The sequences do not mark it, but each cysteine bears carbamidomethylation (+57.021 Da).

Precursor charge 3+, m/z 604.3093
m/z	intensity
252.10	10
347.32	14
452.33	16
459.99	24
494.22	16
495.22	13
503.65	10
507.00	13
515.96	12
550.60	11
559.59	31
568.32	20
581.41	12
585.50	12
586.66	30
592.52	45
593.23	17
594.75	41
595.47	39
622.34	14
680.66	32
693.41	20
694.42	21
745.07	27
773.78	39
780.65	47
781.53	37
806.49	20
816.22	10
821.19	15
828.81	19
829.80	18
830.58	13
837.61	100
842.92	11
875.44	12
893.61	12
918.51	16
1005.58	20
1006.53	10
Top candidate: HNNQQALSHSIEEGLK(+6.02)
Confidence in the match: very high
Mods: a heavy SILAC label on K16; Formula: C69[13C]6H121N25O27; Calculated monoisotopic mass: 1809.9065 Da; Bond coverage: 13 of 15; Neutral mass: 1809.906 Da
Peak annotations:
252.10: b2
347.32: b6 2+
452.33: y4
459.99: y8 2+
494.22: b4
503.65: y9 2+
507.00: b9-H2O 2+
515.96: b9 2+
559.59: b10 2+
581.41: y5
595.47: y11 2+
622.34: b5
680.66: b12 2+
693.41: b6
694.42: y6
745.07: b13 2+
773.78: b14 2+
780.65: y14 2+
806.49: b7
837.61: y15 2+
875.44: b8-H2O
893.61: b8
918.51: y8
1005.58: y9
1006.53: y9 isotope

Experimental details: Organism of origin: Mus musculus. The study asks which proteins are induced by TGFβ in the mouse pituitary cell line TtT/GF, which has folliculostellate and pericyte-like properties. SILAC was used: vehicle-treated cells in light medium were mixed with heavy-labelled cells treated with TGFβ or with the TGFβ receptor I inhibitor SB431542, in three experiments, with fractionated samples measured twice. Experimental condition: strain: TtT/GF; material: cultured cells; silac mix: vehicle (light) and SB431542 TGFβ receptor I inhibitor (heavy); fraction: fraction 11. enzyme=trypsin. The mass spectrometer used for acquisition was LTQ Orbitrap. MS2 resolution: low (0.5 m/z tolerance).